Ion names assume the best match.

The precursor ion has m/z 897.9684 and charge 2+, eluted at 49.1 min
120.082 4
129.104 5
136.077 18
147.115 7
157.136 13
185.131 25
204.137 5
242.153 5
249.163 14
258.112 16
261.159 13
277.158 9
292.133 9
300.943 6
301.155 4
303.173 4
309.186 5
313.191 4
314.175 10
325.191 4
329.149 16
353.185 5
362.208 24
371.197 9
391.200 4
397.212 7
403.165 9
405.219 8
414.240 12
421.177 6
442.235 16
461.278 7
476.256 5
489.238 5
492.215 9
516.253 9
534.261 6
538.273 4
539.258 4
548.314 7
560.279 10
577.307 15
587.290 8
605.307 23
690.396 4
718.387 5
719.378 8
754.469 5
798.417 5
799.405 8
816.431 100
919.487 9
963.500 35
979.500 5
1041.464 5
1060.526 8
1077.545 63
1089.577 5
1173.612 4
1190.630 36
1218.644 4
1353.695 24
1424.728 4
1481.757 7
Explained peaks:
  147.115 y1 +K
  204.137 y2 +G
  261.159 y3 +G
  362.208 y4 +T
  461.278 y5 +V
  548.314 y6 +S
  719.378 y8 +NG
  816.431 y9 +P
  963.500 y10 +F
  1077.545 y11 +N
  1190.630 y12 +I
  1353.695 y13 +Y
  1424.728 y14 +A
  1481.757 y15 +G
  185.131 b2 +LA
  314.175 b3 +E
  371.197 b4 +G
  442.235 b5 +A
  718.387 b7 +YI
  979.500 b9 +NF
  129.104 y1-18
  798.417 y9-18
  799.405 y9-17
  1060.526 y11-17
  1173.612 y12-17
  353.185 b4-18
  587.290 b6-18
  157.136 a2
  414.240 a5
  249.163 int. YI-28
  258.112 int. AEG
  277.158 int. YI
  292.133 int. GAY
  329.149 int. AEGA
  391.200 int. YIN
  405.219 int. GAYI
  421.177 int. EGAY
  538.273 int. YINF
  120.082 immonium F
  136.077 immonium Y
Peptide call: LAEGAYINFPNGSVTGGK, probability 0.99
Mods: none; Molecular formula: C80H123N21O26; Monoisotopic mass: 1793.8948 Da; Precursor error: +15.3 ppm; Matched intensity: 78%; Cleavages seen: 15 of 17; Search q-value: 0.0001

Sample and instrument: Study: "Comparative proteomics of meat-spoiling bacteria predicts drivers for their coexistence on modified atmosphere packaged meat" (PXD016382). The sample: material: bacterial cells; medium: meat simulation medium; time: exponential growth phase. Digested with trypsin. Setup: Q Exactive HF-X, HCD.